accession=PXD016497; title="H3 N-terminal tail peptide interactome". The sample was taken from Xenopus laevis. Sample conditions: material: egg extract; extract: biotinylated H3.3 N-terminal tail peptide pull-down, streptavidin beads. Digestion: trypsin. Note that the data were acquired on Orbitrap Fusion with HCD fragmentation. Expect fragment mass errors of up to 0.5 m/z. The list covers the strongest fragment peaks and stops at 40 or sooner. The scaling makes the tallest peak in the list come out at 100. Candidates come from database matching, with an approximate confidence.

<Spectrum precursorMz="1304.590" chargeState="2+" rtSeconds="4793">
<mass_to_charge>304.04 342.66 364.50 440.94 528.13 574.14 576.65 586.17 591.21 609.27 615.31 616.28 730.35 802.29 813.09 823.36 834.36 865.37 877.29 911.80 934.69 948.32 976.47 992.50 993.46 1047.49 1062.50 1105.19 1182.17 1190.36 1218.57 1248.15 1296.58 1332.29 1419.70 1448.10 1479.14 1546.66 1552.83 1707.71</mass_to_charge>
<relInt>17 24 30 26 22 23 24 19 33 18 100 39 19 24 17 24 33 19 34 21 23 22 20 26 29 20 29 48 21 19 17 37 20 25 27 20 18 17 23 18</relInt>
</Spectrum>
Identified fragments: 615.31 is y5, 730.35 is y6 +D, 877.29 is y7 +F, 992.50 is y8 +D, 1105.19 is y9 +I, 1218.57 is y10 +L, 1546.66 is y13 +QAE, 802.29 is b7, 1062.50 is b9 +ME, 1190.36 is b10 +Q, 616.28 is y5 M+1
Putative peptide: VVEETEDMEQAELIDFDPSQQR
Confidence: 90%
Calculated monoisotopic mass: 2607.1646 Da
Matched intensity: 36%
Taxon: Xenopus laevis
Residues whose order the peaks leave open: V1-D7, M8-E9, A11-E12, P18-R22